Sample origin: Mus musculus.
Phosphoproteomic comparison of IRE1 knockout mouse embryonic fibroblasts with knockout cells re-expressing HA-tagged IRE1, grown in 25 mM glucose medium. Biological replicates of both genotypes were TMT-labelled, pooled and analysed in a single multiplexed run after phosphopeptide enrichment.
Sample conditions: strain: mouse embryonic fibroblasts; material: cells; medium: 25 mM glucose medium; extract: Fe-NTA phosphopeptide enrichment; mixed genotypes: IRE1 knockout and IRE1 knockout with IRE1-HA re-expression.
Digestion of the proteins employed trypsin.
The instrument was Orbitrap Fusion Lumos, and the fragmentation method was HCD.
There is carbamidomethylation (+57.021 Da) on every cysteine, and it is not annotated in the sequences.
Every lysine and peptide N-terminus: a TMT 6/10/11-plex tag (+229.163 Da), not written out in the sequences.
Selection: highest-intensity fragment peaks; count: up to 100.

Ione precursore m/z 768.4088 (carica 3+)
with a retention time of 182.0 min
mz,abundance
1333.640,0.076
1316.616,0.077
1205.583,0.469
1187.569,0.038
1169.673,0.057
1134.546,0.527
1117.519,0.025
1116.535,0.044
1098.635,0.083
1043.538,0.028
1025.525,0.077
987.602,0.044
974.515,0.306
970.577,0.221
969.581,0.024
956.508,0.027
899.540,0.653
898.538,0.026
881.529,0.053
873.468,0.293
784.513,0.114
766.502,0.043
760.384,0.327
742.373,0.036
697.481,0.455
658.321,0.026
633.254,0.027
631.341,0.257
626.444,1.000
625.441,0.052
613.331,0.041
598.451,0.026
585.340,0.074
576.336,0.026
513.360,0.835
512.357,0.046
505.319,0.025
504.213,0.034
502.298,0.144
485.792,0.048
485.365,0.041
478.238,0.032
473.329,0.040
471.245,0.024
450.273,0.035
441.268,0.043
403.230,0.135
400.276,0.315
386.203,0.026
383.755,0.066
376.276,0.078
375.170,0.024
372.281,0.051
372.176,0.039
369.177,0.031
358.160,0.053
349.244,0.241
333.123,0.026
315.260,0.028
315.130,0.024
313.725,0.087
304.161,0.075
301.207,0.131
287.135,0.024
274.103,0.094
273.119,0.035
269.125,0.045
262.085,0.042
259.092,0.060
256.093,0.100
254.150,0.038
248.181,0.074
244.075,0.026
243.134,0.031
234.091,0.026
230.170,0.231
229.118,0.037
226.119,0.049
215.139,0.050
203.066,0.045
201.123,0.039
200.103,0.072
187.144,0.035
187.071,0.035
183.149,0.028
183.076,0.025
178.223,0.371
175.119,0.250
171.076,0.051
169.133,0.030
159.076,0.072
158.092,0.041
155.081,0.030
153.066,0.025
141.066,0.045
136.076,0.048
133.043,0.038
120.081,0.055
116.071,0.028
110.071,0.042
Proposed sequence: AVLLASDAQACTLEEVVER (confidence 0.99)
Mods: only the fixed ones
Elemental formula: C95[13C]4H168N25[15N]O34S
Mass error: +0.2 ppm
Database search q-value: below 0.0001
Source protein: Inverted formin-2 (Inf2, Q0GNC1)
Residues: 322-340
Species: Mus musculus
Residues the ladder does not order: none
Peak assignments: y1 +R = 175.119 | y2 +E = 304.161 | y3 +V = 403.230 | y4 +V = 502.298 | y5 +E = 631.341 | y6 +E = 760.384 | y7 +L = 873.468 | y8 +T = 974.515 | y9 +C = 1134.546 | y10 +A = 1205.583 | y11 +Q = 1333.640 | b1 +A = 301.207 | b2 +V = 400.276 | b3 +L = 513.360 | b4 +L = 626.444 | b5 +A = 697.481 | b6 +S = 784.513 | b7 +D = 899.540 | b8 +A = 970.577 | b9 +Q = 1098.635 | b10 +A = 1169.673 | y1-NH3 = 158.092 | y2-NH3 = 287.135 | y3-NH3 = 386.203 | y5-H2O = 613.331 | y6-H2O = 742.373 | y8-H2O = 956.508 | y9-H2O = 1116.535 | y9-NH3 = 1117.519 | y10-H2O = 1187.569 | y11-NH3 = 1316.616 | y11-H2O 2+ = 658.321 | b6-H2O = 766.502 | b7-H2O = 881.529 | a2 = 372.281 | a3 = 485.365 | a4 = 598.451 | internal AS-H2O = 141.066 | internal AS = 159.076 | internal DA = 187.071 | internal TL-CO = 187.144 | internal AQ = 200.103 | internal EV-CO = 201.123 | internal SD = 203.066 | internal TL = 215.139 | internal EV = 229.118 | internal CT-CO = 234.091 | internal LE = 243.134 | internal CT-H2O = 244.075 | internal ASD-H2O = 256.093 | internal EE = 259.092 | internal CT = 262.085 | internal ASD = 274.103 | internal DAQ = 315.130 | internal ACT = 333.123 | internal EEV = 358.160 | internal LEE = 372.176 | internal CTL = 375.170 | internal LEEV = 471.245 | internal CTLE = 504.213 | imm(C(cam)) = 133.043 | whole tag = 230.170